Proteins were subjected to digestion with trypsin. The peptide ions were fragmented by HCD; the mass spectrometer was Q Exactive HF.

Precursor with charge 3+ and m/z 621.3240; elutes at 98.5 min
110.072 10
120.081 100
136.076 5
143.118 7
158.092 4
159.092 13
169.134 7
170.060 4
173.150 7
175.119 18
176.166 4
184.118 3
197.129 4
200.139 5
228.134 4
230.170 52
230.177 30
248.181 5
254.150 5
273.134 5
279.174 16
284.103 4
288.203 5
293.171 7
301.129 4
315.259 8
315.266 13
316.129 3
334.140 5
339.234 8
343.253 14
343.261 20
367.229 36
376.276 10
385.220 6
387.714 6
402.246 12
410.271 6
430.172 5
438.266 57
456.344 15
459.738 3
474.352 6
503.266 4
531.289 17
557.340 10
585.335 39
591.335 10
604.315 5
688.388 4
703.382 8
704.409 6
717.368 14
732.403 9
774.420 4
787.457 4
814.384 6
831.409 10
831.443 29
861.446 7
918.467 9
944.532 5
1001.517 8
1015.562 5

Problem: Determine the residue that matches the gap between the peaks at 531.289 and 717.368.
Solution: The gap amounts to 186.079; the matching residue is tryptophan (W) at residue mass 186.079.

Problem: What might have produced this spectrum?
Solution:
  (tmt)-HAFFEGLNWENIR	99%

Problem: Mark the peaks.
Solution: 110.072 is H immonium; 120.081 is F immonium; 158.092 is y1-NH3+; 159.092 is W immonium; 175.119 is y1+; 184.118 is b1++; 200.139 is int LN-CO; 228.134 is int LN; 230.170 is cleaved tag; 273.134 is int NW-CO; 288.203 is y2+; 293.171 is b3++; 301.129 is int NW; 316.129 is int WE; 334.140 is int FEG; 339.234 is a1+; 367.229 is b1+; 385.220 is y3-NH3+; 402.246 is y3+; 410.271 is a2+; 430.172 is int NWE; 438.266 is b2+; 459.738 is b6++; 531.289 is y4+; 557.340 is a3+; 585.335 is b3+; 704.409 is a4+; 717.368 is y5+; 732.403 is b4+; 814.384 is y6-NH3+; 831.409 is y6+; 861.446 is b5+; 918.467 is b6+; 1001.517 is y8+

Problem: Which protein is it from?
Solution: Serine/threonine-protein kinase MRCK beta (CDC42BPB, Q9Y5S2), residues 339 to 351.